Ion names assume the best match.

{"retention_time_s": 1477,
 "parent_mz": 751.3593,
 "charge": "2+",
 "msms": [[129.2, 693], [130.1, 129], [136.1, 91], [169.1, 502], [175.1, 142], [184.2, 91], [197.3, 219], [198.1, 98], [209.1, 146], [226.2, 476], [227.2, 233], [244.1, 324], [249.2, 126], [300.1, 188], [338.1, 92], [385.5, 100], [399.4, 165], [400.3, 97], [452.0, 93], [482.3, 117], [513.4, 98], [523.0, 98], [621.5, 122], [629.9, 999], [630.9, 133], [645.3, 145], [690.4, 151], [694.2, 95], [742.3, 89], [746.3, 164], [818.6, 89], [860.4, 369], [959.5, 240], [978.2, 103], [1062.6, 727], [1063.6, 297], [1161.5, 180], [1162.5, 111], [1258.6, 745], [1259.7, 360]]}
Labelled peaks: 136.1 = imm Y; 175.1 = y1; 226.2 = b2-H2O; 244.1 = b2; 338.1 = y2; 482.3 = y4; 523.0 = y9-H2O^2; 629.9 = y11^2; 645.3 = y5; 742.3 = p-H2O^2; 746.3 = y6; 860.4 = y7; 959.5 = y8; 1062.6 = y9; 1063.6 = y9+i; 1161.5 = y10; 1162.5 = y10+i; 1258.6 = y11; 1259.7 = y11+i
Candidate sequences:
* DKPVCVNTYGSYR - firm, 99%
Modifications: none
Calculated mass: 1500.7031 Da
Precursor error: +0.6 ppm
Share of listed intensity explained: 61%
Bond coverage: 10 of 12
Protein match: Cartilage acidic protein 1 (CRTAC1, Q9NQ79)
Neutral mass: 1500.704 Da
Order taken from the database: D1-K2, G10-S11

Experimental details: Origin (species): Homo sapiens. Sample conditions: material: cerebrospinal fluid; time: first demyelinating attack. Protease used: trypsin. Which instrument? Orbitrap Fusion. MS2 resolution: low (0.5 m/z tolerance).